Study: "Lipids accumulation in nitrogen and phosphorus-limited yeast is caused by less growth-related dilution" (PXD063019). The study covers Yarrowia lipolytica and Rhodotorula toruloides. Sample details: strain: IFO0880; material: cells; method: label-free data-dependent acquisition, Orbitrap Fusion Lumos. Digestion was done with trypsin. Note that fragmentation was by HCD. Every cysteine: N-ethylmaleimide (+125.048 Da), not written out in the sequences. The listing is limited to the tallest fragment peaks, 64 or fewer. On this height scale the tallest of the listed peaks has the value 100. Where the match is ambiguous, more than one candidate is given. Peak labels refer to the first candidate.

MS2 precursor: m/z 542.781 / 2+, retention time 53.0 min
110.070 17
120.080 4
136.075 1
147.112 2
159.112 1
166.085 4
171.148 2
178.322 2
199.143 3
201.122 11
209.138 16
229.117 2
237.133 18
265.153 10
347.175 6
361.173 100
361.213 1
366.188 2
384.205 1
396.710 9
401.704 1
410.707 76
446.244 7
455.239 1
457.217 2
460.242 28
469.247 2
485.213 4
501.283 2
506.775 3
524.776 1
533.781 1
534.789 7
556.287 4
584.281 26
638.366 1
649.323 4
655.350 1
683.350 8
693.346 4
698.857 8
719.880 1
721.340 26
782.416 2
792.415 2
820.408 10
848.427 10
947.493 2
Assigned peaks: b6++ = 361.173 | b7++ = 410.707 | b8++ = 460.242 | b6 = 721.340 | b5 = 584.281 | b2 = 237.133 | imm. H = 110.070 | a2 = 209.138 | b7 = 820.408 | y2 = 265.153 | y7 = 848.427 | y6-H2O = 683.350 | a6 = 693.346 | imm. F = 120.080 | y1 = 166.085 | int. FAEH = 485.213 | a5 = 556.287 | int. VV = 199.143 | a7 = 792.415 | y8 = 947.493 | int. VV-CO = 171.148 | y4 = 501.283 | b3-H2O = 366.188 | b3 = 384.205 | b4 = 455.239 | b7-H2O++ = 401.704
Candidate: HVFAEHVVF (0.99)
Elemental formula: C53H73N13O12
Calculated monoisotopic mass: 1083.5502 Da
Matched intensity: 83%
Measured neutral mass: 1083.547 Da
Peptide ends: one end was not made by the enzyme
Order not shown by the fragments: none